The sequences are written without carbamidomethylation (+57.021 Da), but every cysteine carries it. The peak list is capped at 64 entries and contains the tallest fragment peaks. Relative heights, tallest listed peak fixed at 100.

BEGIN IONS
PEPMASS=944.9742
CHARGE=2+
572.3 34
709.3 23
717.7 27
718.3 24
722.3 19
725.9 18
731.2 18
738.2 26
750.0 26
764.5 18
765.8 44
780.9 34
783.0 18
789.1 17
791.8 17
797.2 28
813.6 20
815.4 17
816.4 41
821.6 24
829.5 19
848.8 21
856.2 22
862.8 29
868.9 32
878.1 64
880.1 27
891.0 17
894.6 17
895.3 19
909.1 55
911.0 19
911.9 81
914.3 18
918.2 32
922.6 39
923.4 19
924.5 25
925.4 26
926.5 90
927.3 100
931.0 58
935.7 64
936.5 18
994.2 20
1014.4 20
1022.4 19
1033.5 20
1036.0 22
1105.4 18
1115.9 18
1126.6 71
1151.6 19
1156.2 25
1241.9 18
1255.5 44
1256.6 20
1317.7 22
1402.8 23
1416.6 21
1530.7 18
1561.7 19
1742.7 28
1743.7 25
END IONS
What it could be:
1. GTVATGFESDASGHVNLVK	0.99
Modified residues: none
Molecular formula: C81H129N23O29
Calculated mass: 1887.9327 Da
Error: +0.6 ppm
Matched intensity: 30%
Backbone bonds with an ion: 11 of 18
Protein match: monodehydroascorbate reductase (NADH) (KP509_33G027500, A0A8T2QPE0)
Observed mass: 1887.934 Da
Labelled peaks: 1126.6 y_11, 935.7 parent-H2O++, 765.8 b_16++, 1255.5 y_12, 816.4 y_16++, 572.3 y_5, 780.9 y_15++, 1742.7 b_18, 1743.7 b_18 isotope, 924.5 y_9, 1402.8 y_13, 709.3 y_6, 1317.7 b_14, 1416.6 b_15, 1256.6 y_12 isotope, 1022.4 y_10-NH3, 1105.4 b_12-H2O, 1530.7 b_16

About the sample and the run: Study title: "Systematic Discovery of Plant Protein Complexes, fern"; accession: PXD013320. Sample organism: Ceratopteris richardii. Recorded for this sample: run type: fraction series; material: frond extract; extract: native extract, size exclusion chromatography. Protease for the digest: trypsin. Source instrument: Orbitrap Fusion. Fragment masses are of low resolution, good to about 0.5 m/z.